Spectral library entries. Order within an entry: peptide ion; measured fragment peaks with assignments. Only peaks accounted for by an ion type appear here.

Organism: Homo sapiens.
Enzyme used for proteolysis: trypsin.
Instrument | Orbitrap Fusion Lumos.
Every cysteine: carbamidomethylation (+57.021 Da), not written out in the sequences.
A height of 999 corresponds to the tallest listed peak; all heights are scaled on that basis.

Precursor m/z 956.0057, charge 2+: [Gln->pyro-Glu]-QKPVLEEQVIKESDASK
169.133	356	int. PV-CO
197.128	433	int. PV
216.132	214	y2-H2O
234.144	395	y2
240.133	424	b2
305.182	645	y3
310.212	361	int. PVL
408.261	354	a4
436.255	781	b4
439.256	322	int. PVLE
507.239	530	y5
521.344	375	a5
549.338	456	b5
636.284	368	y6
678.380	428	b6
738.383	260	y13^2+
738.880	271	y13^2+ 13C
746.374	251	y7-H2O
764.378	847	y7
807.419	239	b7
836.442	999	y15^2+
877.466	669	y8
935.479	305	b8
947.001	293	prec-H2O^2+
947.505	437	prec-H2O^2+ 13C
976.528	363	y9
1034.548	313	b9
1104.585	572	y10
1147.631	419	b10
1233.628	992	y11
1344.655	243	y12-H2O
1362.676	764	y12
1475.749	677	y13
Confidence: near certain, 99%

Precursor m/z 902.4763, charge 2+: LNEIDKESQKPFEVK
228.134	570	b2
357.177	842	b3
374.171	349	int. PFE
601.339	297	y5-H2O
619.347	999	y5
747.439	255	y6
779.898	239	b13^2+
829.430	418	b14^2+
842.426	599	b7
858.473	344	y7-NH3
893.960	313	prec-NH3^2+
962.536	494	y8
1057.525	243	b9
1091.554	275	y9
1185.607	397	b10
1219.657	238	y10
1334.704	608	y11
Confidence: near certain, 99%

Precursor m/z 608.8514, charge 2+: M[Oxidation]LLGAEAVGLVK
129.102	331	y1-H2O
147.112	194	y1
197.128	136	b2-CH4SO
228.134	97	int. AVG
233.131	974	a2
261.126	493	b2
310.214	72	b3-CH4SO
374.211	444	b3
416.285	207	y4
515.351	92	y5
586.389	115	y6
715.436	196	y7
786.472	128	y8
843.491	999	y9
956.574	640	y10
971.535	122	b10
Confidence: near certain, 99%

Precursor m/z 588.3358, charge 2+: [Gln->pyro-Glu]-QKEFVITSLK
120.080	199	imm(F)
129.102	999	y1-H2O
130.086	254	y1-NH3
147.112	694	y1
222.123	126	b2-H2O
240.134	741	b2
260.196	321	y2
347.228	299	y3
351.167	249	b3-H2O
369.176	371	b3
448.277	591	y4
516.244	288	b4
561.360	766	y5
579.331	116	prec-H2O^2+
615.314	188	b5
660.430	629	y6
807.497	511	y7
918.528	117	y8-H2O
936.539	564	y8
Confidence: near certain, 99%